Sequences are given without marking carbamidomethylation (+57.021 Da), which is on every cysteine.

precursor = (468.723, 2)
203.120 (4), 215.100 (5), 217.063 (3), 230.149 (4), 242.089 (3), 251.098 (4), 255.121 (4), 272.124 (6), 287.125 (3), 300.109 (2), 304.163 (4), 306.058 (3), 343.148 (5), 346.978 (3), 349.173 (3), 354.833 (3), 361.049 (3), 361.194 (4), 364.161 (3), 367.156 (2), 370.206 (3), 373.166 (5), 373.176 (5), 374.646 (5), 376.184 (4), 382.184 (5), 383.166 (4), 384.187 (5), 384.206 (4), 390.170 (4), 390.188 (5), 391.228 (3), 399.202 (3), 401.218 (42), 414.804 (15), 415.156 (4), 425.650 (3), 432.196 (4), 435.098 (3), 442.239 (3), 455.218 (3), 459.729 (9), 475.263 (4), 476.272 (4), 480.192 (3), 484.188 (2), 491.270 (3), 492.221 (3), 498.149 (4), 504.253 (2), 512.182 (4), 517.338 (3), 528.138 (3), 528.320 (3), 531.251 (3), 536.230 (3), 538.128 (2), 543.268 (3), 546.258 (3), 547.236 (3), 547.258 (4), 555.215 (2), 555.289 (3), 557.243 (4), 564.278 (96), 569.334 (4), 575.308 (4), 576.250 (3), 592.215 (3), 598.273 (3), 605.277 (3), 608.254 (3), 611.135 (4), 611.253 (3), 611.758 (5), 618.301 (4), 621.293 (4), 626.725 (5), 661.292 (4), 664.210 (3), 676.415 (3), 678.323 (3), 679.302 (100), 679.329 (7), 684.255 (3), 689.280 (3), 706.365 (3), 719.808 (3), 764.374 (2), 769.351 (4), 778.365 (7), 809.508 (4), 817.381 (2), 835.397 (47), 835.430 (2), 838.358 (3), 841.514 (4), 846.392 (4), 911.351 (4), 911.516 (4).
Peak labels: 679.30 [y5], 564.28 [y4], 835.40 [y7], 401.22 [y3], 778.37 [y6], 272.12 [internal GVD], 373.18 [b4], 384.19 [y3-NH3], 547.26 [y4-NH3], 390.17 [internal YPE], 230.15 [a3], 661.29 [y5-H2O], 304.16 [y2], 536.23 [b5], 546.26 [y4-H2O], 817.38 [y7-H2O]
Potential peptides:
* TGVDYPER, very high, 99%
Mods: none; Intensity explained: 52%; Backbone bonds with an ion: 6 of 7; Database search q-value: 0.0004; Measured neutral mass: 935.431 Da; Cleavage: one end was not made by the enzyme

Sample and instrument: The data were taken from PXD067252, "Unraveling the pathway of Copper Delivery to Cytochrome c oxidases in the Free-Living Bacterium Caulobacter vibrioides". The sample was taken from Caulobacter vibrioides NA1000. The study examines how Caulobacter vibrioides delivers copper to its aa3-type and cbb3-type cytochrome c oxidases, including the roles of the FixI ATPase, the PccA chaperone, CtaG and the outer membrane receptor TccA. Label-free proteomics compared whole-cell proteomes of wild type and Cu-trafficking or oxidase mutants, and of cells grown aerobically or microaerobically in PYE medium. Conditions of this sample: strain: NA1000; material: whole cells. Digestion of the proteins employed trypsin. Tandem mass spectra were obtained on timsTOF Pro.